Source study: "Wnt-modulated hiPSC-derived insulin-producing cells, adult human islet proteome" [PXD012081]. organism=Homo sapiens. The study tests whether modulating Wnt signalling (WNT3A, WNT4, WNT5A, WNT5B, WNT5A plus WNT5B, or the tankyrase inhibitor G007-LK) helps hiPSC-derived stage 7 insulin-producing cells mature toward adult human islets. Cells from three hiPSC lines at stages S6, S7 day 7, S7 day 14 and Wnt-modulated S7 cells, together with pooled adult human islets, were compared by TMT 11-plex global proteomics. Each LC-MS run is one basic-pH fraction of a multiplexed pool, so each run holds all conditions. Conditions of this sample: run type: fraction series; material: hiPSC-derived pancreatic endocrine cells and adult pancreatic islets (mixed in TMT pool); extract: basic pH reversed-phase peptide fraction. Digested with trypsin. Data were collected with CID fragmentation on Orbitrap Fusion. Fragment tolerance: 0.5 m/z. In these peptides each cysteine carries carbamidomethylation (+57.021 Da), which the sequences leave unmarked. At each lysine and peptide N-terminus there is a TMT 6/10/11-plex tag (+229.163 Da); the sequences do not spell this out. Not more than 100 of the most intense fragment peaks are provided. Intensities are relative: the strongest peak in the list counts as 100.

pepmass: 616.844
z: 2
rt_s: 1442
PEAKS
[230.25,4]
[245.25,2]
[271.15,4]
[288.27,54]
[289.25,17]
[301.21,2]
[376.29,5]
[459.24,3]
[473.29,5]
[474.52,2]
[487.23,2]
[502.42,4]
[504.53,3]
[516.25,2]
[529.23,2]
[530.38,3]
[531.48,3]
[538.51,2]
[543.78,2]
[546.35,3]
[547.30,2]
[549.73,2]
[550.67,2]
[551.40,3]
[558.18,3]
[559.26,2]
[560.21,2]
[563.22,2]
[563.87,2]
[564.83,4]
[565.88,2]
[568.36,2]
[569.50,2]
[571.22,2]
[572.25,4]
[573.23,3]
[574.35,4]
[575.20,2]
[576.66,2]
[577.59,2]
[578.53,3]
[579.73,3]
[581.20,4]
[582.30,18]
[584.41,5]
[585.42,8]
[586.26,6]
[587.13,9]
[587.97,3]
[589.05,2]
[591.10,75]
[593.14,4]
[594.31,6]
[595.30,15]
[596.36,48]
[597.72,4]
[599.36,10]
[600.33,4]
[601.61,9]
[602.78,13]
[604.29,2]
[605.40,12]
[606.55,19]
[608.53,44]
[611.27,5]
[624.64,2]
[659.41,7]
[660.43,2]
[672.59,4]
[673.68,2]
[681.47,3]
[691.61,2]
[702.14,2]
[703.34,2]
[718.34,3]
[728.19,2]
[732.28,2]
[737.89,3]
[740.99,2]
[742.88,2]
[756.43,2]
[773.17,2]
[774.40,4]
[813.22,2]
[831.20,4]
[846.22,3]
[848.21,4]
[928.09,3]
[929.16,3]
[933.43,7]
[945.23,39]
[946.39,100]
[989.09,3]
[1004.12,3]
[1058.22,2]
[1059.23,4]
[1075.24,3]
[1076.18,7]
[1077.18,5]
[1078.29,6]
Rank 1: ASASLNGDLR
Certainty: 0.95
Elemental formula: C48[13C]4H90N15[15N]O18; Calculated mass: 1231.6724 Da; Matched intensity: 16%; Source protein: Ubiquitin carboxyl-terminal hydrolase 34 (USP34, Q70CQ2)
Assignments:
mz,ion
288.27,y2
945.23,b8
659.41,b5
271.15,y2-NH3
574.35,y5
774.40,y7
459.24,b3
546.35,b4
301.21,b1
660.43,b5+i